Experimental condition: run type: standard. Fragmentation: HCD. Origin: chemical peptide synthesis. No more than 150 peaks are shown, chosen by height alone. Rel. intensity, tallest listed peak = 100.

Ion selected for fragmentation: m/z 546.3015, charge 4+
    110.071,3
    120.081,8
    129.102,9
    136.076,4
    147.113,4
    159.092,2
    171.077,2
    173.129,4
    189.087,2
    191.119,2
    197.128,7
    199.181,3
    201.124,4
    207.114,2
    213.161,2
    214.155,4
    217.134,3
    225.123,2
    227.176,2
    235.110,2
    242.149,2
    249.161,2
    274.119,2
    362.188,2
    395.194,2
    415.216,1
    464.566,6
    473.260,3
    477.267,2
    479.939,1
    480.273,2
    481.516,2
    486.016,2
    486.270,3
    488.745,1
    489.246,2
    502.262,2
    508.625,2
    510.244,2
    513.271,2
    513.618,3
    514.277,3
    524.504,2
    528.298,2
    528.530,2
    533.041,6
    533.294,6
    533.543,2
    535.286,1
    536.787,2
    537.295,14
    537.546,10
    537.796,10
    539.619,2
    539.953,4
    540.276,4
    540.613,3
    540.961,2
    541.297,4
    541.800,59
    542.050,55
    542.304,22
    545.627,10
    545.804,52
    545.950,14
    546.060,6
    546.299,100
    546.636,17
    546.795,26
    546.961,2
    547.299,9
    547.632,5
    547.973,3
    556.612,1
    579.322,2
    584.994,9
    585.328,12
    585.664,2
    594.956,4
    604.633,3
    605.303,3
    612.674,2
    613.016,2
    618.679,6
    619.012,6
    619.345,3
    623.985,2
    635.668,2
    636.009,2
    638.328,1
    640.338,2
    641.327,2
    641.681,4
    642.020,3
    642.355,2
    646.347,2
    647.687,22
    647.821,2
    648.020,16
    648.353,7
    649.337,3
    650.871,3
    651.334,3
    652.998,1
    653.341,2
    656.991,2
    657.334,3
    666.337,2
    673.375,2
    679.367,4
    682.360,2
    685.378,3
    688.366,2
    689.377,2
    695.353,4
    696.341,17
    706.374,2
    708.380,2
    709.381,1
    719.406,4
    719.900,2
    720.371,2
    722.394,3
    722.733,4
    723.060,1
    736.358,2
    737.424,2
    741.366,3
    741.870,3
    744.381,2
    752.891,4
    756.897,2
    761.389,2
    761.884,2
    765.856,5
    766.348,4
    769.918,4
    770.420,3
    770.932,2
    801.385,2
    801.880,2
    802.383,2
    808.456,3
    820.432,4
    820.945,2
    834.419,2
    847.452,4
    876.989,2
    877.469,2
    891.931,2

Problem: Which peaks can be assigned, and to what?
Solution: {"110.071": "Imm-H", "129.102": "y1-18", "136.076": "Imm-Y", "147.113": "y1", "171.077": "internal ST-18", "173.129": "internal LS-28", "189.087": "internal ST", "199.181": "internal II-28", "201.124": "internal LS", "214.155": "a2", "225.123": "b2-17", "227.176": "internal II", "242.149": "b2", "473.260": "y8^2", "479.939": "y12^3", "480.273": "y12^3+i", "486.016": "y17^4", "486.270": "y17^4+i", "513.618": "y13^3", "541.800": "p-18^4", "542.050": "p-17^4", "542.304": "p-17^4+i", "546.299": "p^4", "584.994": "y15^3", "585.328": "y15^3+i", "585.664": "y15^3+2i", "618.679": "y16^3", "619.012": "y16^3+i", "619.345": "y16^3+2i", "647.687": "y17^3", "648.020": "y17^3+i", "648.353": "y17^3+2i", "650.871": "y11^2", "679.367": "b18^3", "685.378": "y18^3", "719.406": "y12^2", "737.424": "y6", "769.918": "y13^2", "770.420": "y13^2+i", "808.456": "y7", "820.432": "y14^2", "876.989": "y15^2"}

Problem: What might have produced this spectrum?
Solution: QLSTLTTHEIIHAGEKLYK, probability 99%